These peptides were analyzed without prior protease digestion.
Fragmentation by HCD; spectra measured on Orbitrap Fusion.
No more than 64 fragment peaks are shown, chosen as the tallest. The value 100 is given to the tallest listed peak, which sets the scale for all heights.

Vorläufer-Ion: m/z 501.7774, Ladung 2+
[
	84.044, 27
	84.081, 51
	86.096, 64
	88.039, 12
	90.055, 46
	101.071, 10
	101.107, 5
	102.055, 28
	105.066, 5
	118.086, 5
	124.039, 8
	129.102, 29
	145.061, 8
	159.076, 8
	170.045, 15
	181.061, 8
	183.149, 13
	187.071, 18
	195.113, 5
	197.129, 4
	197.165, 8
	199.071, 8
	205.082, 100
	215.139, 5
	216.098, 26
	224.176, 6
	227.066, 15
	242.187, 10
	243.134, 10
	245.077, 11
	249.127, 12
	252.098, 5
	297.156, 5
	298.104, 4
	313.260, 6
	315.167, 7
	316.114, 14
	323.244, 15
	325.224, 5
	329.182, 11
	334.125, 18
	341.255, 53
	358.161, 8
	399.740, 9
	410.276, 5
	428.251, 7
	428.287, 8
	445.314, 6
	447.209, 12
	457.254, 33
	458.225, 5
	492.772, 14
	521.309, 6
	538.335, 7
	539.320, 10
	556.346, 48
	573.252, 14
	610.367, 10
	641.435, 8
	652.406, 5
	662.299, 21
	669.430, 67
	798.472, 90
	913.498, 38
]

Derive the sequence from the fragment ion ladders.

The precursor is at m/z 501.7774, its charge is 2+, and its neutral mass is 1001.540 Da.

Beginning at water plus a proton (19.018), read the y ions from the C-terminus:
y1 90.055: +71.037 = A
y2 205.082: +115.027 = D
y3 334.125: +129.043 = E
y4 447.209: +113.084 = L/I
y6 662.299: +215.090 = a gap (could be N + T, or Q + S, in either order)
Last y ion to whole peptide (MH+): 340.25 = a gap that this step does not resolve

b ladder (N-terminus first), start = proton (1.007):
b2 242.187: +241.180 = a gap (could be K + L/I, in either order)
b3 341.255: +99.068 = V
b4 428.287: +87.032 = S
b5 556.346: +128.059 = Q
b6 669.430: +113.084 = L/I
b7 798.472: +129.042 = E
b8 913.498: +115.026 = D
Final b -> MH+ less water: 71.04 = A

From these steps alone: <gap 241.180>VSQLEDA. L stands for leucine or isoleucine, which have the same mass.

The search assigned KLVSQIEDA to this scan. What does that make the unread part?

241.180 Da is KL, whose residues add up to 241.179.
Whole peptide: calculated 1001.539 Da, measured 1001.540.

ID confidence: 99%
Assigned peaks:
imm(E-H2O): 84.04
imm(K-NH3): 84.08
imm(L/I): 86.10
imm(D): 88.04
y1: 90.06
imm(Q): 101.07
a1: 101.11
imm(E): 102.06
y2-H2O: 187.07
y2: 205.08
internal IE-CO: 215.14
internal SQ: 216.10
b2-H2O: 224.18
internal ED-H2O: 227.07
b2: 242.19
internal IE: 243.13
internal ED: 245.08
internal VSQ-H2O: 297.16
a3: 313.26
internal VSQ: 315.17
y3-H2O: 316.11
b3-H2O: 323.24
internal SQI: 329.18
y3: 334.13
b3: 341.26
internal IED: 358.16
b7 2+: 399.74
b4-H2O: 410.28
internal LVSQ: 428.25
b4: 428.29
y4: 447.21
b8 2+: 457.25
internal SQIE: 458.23
prec-H2O 2+: 492.77
b5-H2O: 538.34
b5-NH3: 539.32
b5: 556.35
a6: 641.44
b6-NH3: 652.41
y6: 662.30
b6: 669.43
b7: 798.47
b8: 913.50